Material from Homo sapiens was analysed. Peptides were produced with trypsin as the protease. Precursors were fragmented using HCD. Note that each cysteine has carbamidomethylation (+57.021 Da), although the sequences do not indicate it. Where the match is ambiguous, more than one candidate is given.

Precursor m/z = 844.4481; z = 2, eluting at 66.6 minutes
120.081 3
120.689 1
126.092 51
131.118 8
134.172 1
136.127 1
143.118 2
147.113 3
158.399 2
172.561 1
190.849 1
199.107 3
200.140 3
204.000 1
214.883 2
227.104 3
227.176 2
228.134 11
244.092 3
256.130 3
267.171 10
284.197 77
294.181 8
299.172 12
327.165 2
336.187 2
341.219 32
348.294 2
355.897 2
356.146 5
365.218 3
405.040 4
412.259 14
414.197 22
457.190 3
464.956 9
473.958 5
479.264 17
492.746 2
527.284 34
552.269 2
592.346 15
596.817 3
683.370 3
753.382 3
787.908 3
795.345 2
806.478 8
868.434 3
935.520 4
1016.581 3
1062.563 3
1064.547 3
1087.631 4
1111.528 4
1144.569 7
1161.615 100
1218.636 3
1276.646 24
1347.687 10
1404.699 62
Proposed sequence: (+42.01)-LKGADPEETILNAFK (0.75) / LK(+42.01)GADPEETILNAFK (0.20)
Same sequence; the site is what is uncertain.
Organism: Homo sapiens
Measured neutral mass: 1686.882 Da
Peak identities under the best match:
- y10, 1161.62
- b2, 284.20
- y13, 1404.70
- b5, 527.28
- b3, 341.22
- y11, 1276.65
- y4, 479.26
- y5, 592.35
- b4, 412.26
- LNA internal, 299.17
- LN internal, 228.13
- b2-NH3, 267.17
- y12, 1347.69
- y2, 294.18
- y7, 806.48
- PEE internal, 356.15
- y8, 935.52
- PE internal, 227.10
- y1, 147.11
- Imm-F, 120.08
- PE-CO internal, 199.11
- PEET internal, 457.19
- y3, 365.22
- GAD internal, 244.09
- b7, 753.38
- LN-CO internal, 200.14
- IL internal, 227.18